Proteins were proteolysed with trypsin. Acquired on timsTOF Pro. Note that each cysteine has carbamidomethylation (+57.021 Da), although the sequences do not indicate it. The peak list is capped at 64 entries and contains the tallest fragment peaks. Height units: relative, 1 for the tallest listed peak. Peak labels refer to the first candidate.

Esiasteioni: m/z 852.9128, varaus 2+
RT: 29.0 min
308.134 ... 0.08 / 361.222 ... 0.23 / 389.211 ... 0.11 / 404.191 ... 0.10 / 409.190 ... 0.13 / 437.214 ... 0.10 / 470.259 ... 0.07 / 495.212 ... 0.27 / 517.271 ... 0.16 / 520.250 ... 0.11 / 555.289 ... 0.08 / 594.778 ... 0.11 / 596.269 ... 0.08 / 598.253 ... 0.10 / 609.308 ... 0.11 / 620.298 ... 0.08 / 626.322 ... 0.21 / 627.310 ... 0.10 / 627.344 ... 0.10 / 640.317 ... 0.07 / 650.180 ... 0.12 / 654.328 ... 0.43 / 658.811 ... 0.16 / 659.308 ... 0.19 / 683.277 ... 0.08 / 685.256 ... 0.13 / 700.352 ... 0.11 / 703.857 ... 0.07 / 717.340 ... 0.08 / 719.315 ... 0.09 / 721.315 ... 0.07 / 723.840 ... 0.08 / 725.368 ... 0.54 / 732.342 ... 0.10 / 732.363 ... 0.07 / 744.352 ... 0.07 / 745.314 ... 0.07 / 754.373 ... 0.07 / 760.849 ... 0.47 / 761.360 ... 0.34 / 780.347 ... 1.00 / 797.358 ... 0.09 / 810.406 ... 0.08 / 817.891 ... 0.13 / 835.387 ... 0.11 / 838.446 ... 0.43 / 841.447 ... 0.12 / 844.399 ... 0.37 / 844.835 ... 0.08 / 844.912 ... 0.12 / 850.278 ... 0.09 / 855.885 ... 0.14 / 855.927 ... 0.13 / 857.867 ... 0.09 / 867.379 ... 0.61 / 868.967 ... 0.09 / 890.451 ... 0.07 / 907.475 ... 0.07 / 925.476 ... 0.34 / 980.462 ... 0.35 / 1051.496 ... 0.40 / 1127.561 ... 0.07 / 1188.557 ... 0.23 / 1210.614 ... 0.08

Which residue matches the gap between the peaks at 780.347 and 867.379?
The difference is 87.032, which corresponds to serine (S), residue mass 87.032.

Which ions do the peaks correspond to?
a4 at 361.222, b4 at 389.211, y4 at 495.212, b5 at 517.271, b11++ at 555.289, y11++ at 594.778, y5 at 596.269, b13-H2O++ at 640.317, b6 at 654.328, y12++ at 658.811, y12++ M+1 at 659.308, b7 at 725.368, y13++ at 732.342, y14++ at 760.849, y7 at 780.347, b8 at 838.446, precursor-NH3++ at 844.399, y8 at 867.379, b9-H2O at 907.475, b9 at 925.476, y9 at 980.462, y10 at 1051.496, y11 at 1188.557, b12 at 1210.614

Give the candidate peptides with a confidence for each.
ALGFQHALSPSTSTCK
Match probability: 0.99
Competing matches: -